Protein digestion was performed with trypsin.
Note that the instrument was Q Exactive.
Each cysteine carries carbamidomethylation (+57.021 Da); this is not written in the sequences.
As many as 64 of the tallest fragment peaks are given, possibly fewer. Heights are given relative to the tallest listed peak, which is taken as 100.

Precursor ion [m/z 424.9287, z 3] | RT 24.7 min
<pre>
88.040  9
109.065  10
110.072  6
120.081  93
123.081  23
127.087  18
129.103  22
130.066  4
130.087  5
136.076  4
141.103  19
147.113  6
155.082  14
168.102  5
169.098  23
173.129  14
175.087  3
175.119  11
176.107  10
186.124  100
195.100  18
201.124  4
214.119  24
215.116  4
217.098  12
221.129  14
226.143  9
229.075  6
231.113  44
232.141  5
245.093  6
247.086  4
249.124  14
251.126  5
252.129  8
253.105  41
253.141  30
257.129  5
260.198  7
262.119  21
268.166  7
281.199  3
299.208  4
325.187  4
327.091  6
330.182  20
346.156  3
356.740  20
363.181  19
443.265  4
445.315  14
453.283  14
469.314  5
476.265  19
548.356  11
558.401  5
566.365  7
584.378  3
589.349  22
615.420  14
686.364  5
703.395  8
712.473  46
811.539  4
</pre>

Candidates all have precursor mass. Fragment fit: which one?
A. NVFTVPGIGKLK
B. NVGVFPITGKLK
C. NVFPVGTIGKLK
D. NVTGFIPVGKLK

NVFTVPGIGKLK, listed as A. For the b and y ions, the match counts are 9 for A, 4 for B, 5 for C and 4 for D.

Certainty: 99%
Identified fragments: 120.08 [imm F] | 129.10 [y1-18] | 130.09 [y1-17] | 147.11 [y1] | 186.12 [a2] | 214.12 [b2] | 260.20 [y2] | 268.17 [PGI internal] | 299.21 [IGK internal] | 325.19 [PGIG internal] | 356.74 [y7^2] | 445.32 [y4] | 453.28 [PGIGK internal] | 558.40 [y5] | 566.37 [PGIGKL internal] | 615.42 [y6] | 712.47 [y7] | 811.54 [y8]